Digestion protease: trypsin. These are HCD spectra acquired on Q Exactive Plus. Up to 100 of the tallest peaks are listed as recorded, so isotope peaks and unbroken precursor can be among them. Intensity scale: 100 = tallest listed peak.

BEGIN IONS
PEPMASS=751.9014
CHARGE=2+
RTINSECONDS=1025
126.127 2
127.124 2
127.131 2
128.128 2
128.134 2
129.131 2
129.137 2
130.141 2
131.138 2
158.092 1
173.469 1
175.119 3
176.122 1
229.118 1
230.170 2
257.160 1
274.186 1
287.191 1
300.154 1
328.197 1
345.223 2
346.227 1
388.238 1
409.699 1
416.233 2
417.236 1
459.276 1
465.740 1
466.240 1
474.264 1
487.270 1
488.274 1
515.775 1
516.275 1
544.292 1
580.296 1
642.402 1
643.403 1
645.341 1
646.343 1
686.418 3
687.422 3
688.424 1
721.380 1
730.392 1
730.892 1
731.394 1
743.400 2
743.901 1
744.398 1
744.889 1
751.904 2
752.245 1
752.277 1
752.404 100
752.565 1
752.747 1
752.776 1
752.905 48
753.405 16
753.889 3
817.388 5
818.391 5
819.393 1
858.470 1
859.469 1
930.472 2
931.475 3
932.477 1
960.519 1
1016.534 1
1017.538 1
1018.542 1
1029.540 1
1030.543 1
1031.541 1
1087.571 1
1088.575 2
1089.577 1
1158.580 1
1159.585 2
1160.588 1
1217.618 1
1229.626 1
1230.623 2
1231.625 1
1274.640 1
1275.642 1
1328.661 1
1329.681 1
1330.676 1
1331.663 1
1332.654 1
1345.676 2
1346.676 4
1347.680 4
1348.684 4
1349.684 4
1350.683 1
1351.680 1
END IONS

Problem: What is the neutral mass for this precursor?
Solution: 1501.788 Da. Working: subtract the proton mass 1.00728 from the m/z, then multiply by 2.

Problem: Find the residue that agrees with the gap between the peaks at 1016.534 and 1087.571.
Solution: A difference of 71.037 is observed; it matches alanine (A), residue mass 71.037.

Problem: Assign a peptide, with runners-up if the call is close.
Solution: (tmt)-GEAGTGDIVEAVR - confident, 99%

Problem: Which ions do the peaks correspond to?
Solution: 818.391 b7+i, 817.388 b7, 175.119 y1, 686.418 y6, 751.904 prec^2, 129.137 tag reporter, 230.170 tag ion, 131.138 tag reporter, 127.131 tag reporter, 128.128 tag reporter, 130.141 tag reporter, 345.223 y3, 930.472 b8, 128.134 tag reporter, 416.233 b2, 127.124 tag reporter, 126.127 tag reporter, 129.131 tag reporter, 819.393 b7+2i, 487.270 b3, 388.238 a2, 287.191 b1, 1087.571 y11, 1158.580 b10, 346.227 y3+i, 257.160 y2-17, 1029.540 b9, 417.236 b2+i, 1016.534 y10, 544.292 b4, 645.341 b5, 488.274 b3+i, 1229.626 b11, 158.092 y1-17, 328.197 y3-17, 459.276 a3, 176.122 y1+i, 274.186 y2, 858.470 y8, 646.343 b5+i, 474.264 y4, 300.154 internal VEA

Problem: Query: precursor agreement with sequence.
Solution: That is an error of -3.8 ppm, since the calculated m/z is 751.9042.